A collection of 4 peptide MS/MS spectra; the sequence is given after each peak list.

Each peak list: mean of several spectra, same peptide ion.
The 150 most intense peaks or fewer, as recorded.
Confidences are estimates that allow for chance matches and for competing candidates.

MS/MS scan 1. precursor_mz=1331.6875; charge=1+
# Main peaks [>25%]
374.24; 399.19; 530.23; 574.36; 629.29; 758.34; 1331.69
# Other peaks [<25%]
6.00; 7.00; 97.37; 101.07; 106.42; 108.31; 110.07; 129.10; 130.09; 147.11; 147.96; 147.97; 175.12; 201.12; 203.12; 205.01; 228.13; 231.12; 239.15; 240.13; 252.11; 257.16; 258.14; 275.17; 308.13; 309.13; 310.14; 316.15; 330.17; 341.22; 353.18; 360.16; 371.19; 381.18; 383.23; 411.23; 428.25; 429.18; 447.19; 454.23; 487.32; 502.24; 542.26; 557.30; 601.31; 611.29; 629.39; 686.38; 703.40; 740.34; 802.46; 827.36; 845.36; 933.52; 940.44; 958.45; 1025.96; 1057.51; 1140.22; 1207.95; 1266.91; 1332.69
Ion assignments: 147.11 is y1, 275.17 is y2, 374.24 is y3, 487.32 is y4, 574.36 is y5, 703.40 is y6, 802.46 is y7, 399.19 is b4, 530.23 is b5, 629.29 is b6, 758.34 is b7, 845.36 is b8, 958.45 is b9, 129.10 is y1-H2O, 257.16 is y2-H2O, 611.29 is b6-H2O, 827.36 is b8-H2O, 940.44 is b9-H2O, 371.19 is a4, 502.24 is a5, 601.31 is a6, 1331.69 is parent, 201.12 is int SL, 203.12 is int MV-CO, 228.13 is int VQ, 231.12 is int MV, 316.15 is int VES, 330.17 is int ESL, 341.22 is int LVQ, 360.16 is int MVE, 428.25 is int SLVQ, 447.19 is int MVES, 101.07 is imm(Q), 1332.69 is parent iso1
Proposed sequence: Q[-17.0265]SSLMVESLVQK, 99%
Explained intensity: 85%
Order not shown by the fragments: Q1-L4

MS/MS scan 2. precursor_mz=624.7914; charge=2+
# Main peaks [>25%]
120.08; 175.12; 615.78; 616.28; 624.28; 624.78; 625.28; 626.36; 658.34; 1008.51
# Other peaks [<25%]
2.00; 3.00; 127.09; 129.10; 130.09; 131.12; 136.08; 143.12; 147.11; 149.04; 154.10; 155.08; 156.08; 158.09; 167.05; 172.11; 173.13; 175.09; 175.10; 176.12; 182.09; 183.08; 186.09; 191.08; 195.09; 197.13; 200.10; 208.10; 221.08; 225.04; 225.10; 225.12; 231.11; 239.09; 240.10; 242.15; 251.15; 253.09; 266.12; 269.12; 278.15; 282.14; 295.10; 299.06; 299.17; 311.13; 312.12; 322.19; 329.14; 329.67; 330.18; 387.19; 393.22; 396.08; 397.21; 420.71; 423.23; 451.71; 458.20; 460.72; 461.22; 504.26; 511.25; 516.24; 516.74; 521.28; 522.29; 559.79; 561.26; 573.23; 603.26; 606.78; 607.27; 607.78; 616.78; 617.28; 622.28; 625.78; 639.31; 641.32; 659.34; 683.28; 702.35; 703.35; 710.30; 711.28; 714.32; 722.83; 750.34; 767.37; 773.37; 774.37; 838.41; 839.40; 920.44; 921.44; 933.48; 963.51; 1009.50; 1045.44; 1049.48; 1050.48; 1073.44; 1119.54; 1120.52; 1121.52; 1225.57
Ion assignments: 175.12 is y1, 322.19 is y2, 393.22 is y3, 521.28 is y4, 658.34 is y5, 329.67 is y5^2+, 773.37 is y6, 387.19 is y6^2+, 920.44 is y7, 460.72 is y7^2+, 1049.48 is y8, 1120.52 is y9, 200.10 is b2, 329.14 is b3, 158.09 is y1-NH3, 504.26 is y4-NH3, 641.32 is y5-NH3, 451.71 is y7-H2O^2+, 516.24 is y8-H2O^2+, 182.09 is b2-H2O, 183.08 is b2-NH3, 311.13 is b3-H2O, 312.12 is b3-NH3, 458.20 is b4-H2O, 573.23 is b5-H2O, 710.30 is b6-H2O, 172.11 is a2, 615.78 is parent-H2O^2+, 616.28 is parent-NH3^2+, 225.10 is int DH-CO, 253.09 is int DH, 266.12 is int HQ, 120.08 is imm(F), 176.12 is y1 iso1, 330.18 is y5^2+ iso1, 461.22 is y7^2+ iso1, 516.74 is y8-H2O^2+ iso1, 522.29 is y4 iso1, 616.78 is parent-NH3^2+ iso1, 617.28 is parent-NH3^2+ iso2, 659.34 is y5 iso1, 774.37 is y6 iso1, 921.44 is y7 iso1, 1050.48 is y8 iso1, 1121.52 is y9 iso1
Proposed sequence: QAEFDHQAFR, 99%
Explained intensity: 43%
Order not shown by the fragments: none

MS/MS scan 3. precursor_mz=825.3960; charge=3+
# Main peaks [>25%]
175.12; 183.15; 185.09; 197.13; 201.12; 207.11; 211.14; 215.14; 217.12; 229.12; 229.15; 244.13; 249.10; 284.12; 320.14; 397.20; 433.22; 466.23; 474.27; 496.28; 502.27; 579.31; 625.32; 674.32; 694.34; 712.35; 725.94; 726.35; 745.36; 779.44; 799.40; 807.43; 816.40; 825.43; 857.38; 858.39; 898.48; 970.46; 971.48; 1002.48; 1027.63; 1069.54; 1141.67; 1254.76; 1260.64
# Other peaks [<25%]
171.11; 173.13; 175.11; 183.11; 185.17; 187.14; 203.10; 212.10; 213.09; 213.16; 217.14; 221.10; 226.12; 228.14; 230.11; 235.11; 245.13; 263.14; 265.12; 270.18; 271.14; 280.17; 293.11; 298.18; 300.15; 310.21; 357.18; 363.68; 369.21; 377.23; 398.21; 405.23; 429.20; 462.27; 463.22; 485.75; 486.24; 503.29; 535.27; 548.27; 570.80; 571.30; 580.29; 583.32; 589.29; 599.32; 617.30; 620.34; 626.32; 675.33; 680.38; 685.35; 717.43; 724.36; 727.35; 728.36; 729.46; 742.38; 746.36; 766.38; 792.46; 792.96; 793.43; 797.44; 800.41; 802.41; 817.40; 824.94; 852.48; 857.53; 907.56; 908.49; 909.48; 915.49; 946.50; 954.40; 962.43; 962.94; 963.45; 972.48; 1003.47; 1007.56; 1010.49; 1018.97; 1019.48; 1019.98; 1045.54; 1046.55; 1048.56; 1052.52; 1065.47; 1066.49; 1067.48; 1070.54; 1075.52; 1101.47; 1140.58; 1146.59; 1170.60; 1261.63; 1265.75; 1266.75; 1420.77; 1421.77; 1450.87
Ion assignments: 175.12 is y1, 462.27 is y4, 599.32 is y5, 728.36 is y6, 799.40 is y7, 898.48 is y8, 1045.54 is y9, 1146.59 is y10, 1260.64 is y11, 249.10 is b2, 320.14 is b3, 433.22 is b4, 217.12 is b4^2+, 580.29 is b5, 954.40 is b9, 1101.47 is b10, 221.10 is a2, 405.23 is a4, 800.41 is y7 iso1, 1046.55 is y9 iso1, 1261.63 is y11 iso1
Proposed sequence: Q[-17.0265]HALFSGDDFLNTFVAEHSSIR, 99%
Explained intensity: 15%
Order not shown by the fragments: Q1-H2, S6-D9, S19-I21

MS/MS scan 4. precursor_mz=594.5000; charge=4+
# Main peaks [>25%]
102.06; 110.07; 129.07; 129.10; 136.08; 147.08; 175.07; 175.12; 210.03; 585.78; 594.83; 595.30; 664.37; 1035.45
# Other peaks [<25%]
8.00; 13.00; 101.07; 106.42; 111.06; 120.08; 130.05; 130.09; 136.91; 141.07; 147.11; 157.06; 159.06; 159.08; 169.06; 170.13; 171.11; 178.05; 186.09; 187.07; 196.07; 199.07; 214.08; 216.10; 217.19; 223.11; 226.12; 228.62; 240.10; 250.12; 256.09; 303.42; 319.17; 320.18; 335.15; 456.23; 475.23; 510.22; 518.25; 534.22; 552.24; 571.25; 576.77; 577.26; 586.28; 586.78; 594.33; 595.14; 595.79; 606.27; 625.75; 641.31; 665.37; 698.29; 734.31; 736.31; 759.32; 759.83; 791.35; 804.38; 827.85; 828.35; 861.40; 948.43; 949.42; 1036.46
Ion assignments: 175.12 is y1, 319.17 is y3, 456.23 is y4, 228.62 is y4^2+, 641.31 is y6, 804.38 is y7, 861.40 is y8, 948.43 is y9, 1035.45 is y10, 586.78 is y11^2+, 759.32 is y16^2+, 827.85 is y17^2+, 552.24 is y17^3+, 199.07 is b2, 606.27 is y12-H2O^2+, 101.07 is imm(Q), 110.07 is imm(H), 136.08 is imm(Y), 320.18 is y3 iso1, 759.83 is y16^2+ iso1, 828.35 is y17^2+ iso1, 949.42 is y9 iso1, 1036.46 is y10 iso1
Proposed sequence: Q[-17.0265]SSGYSQHGSGSGHSSGYGQHGSR, 99%
Explained intensity: 32%
Order not shown by the fragments: Q1-S2, S3-Q7, G9-G13, G19-Q20, G22-S23

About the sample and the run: The analysed material came from Escherichia coli. The spectra were recorded with HCD fragmentation.